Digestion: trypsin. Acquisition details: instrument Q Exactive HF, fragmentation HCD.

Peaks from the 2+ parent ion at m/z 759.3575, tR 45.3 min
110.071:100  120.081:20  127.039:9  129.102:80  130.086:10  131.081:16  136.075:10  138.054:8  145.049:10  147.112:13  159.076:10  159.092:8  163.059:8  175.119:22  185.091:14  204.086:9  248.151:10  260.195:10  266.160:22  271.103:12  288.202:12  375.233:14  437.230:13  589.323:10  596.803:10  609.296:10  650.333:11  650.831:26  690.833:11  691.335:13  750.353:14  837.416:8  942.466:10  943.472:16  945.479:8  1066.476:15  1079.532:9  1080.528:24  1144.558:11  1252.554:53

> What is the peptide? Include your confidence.
HKWNDFAEDSLR
How sure: 0.99

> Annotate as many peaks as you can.
immonium H at 110.07 | y10 at 1252.55 | y1 at 175.12 | b2 at 266.16 | immonium F at 120.08 | y9 at 1066.48 | p-H2O^2 at 750.35 | y3 at 375.23 | y11^2 M+1 at 691.34 | y2 at 288.20 | y11^2 at 690.83 | b2-H2O at 248.15 | y7 at 837.42 | immonium W at 159.09